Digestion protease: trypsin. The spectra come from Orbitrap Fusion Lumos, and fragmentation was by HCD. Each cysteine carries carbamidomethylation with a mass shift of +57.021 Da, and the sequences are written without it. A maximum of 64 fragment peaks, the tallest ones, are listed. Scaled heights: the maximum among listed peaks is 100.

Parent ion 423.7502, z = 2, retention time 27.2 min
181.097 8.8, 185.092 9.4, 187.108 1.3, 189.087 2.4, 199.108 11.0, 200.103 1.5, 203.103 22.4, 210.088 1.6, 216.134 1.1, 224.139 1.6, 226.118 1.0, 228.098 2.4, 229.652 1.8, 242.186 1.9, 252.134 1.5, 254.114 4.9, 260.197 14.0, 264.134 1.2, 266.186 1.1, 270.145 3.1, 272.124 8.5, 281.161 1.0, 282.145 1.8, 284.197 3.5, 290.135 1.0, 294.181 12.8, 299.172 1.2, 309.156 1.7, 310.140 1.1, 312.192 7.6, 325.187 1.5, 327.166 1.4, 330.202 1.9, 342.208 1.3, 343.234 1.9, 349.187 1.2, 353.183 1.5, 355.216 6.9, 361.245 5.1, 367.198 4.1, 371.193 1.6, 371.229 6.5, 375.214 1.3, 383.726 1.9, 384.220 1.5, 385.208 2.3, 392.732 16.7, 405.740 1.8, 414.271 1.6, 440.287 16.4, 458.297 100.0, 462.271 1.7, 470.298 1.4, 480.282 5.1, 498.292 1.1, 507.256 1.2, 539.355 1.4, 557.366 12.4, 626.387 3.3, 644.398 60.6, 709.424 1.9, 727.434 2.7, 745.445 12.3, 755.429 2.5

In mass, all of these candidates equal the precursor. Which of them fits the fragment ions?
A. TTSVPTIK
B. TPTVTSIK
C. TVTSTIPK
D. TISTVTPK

Candidate A, TTSVPTIK.

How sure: secure
Annotation: 458.30 -> y4; 644.40 -> y6; 203.10 -> b2; 440.29 -> y4-H2O; 260.20 -> y2; 294.18 -> PTI-H2O internal; 557.37 -> y5; 745.45 -> y7; 199.11 -> PT internal; 185.09 -> b2-H2O; 181.10 -> PT-H2O internal; 272.12 -> b3-H2O; 312.19 -> PTI internal; 361.25 -> y3; 626.39 -> y6-H2O; 727.43 -> y7-H2O; 189.09 -> TS internal; 385.21 -> TSVP internal; 242.19 -> y2-H2O; 343.23 -> y3-H2O; 229.65 -> y4^2+; 371.19 -> b4-H2O; 539.36 -> y5-H2O; 187.11 -> SV internal; 290.14 -> b3